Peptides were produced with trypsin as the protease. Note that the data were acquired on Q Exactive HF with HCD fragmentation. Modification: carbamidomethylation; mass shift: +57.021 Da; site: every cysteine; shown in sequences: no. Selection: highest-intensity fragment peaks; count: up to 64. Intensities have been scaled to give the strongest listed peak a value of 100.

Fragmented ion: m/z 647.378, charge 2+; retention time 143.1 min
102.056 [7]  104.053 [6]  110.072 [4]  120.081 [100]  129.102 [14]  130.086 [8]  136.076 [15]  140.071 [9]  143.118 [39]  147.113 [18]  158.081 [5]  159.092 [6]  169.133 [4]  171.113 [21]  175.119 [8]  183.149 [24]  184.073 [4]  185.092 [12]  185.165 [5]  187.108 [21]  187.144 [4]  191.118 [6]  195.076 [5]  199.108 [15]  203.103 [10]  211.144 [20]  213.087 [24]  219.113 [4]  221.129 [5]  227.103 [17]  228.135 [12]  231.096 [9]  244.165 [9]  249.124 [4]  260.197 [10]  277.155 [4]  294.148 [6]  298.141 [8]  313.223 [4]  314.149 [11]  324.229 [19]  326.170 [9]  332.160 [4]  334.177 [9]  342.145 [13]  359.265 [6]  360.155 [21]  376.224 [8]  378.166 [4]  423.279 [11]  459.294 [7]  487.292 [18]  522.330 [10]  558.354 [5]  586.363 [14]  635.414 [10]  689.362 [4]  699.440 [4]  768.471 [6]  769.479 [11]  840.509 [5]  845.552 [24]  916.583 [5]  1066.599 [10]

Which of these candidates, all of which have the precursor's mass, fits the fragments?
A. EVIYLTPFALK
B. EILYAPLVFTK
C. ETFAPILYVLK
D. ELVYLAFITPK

Answer: C
Matched b and y ions: 2 for A, 1 for B, 10 for C and 2 for D.

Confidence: 99%
What each peak is: 102.06 a1 | 120.08 F immonium | 129.10 y1-H2O | 130.09 y1-NH3 | 136.08 Y immonium | 147.11 y1 | 203.10 a2 | 213.09 b2-H2O | 231.10 b2 | 260.20 y2 | 324.23 int. PIL | 359.27 y3 | 360.16 b3-H2O | 376.22 int. LYV | 378.17 b3 | 423.28 y7²⁺ | 487.29 int. PILY | 522.33 y4 | 586.36 int. PILYV | 635.41 y5 | 699.44 int. PILYVL | 845.55 y7 | 916.58 y8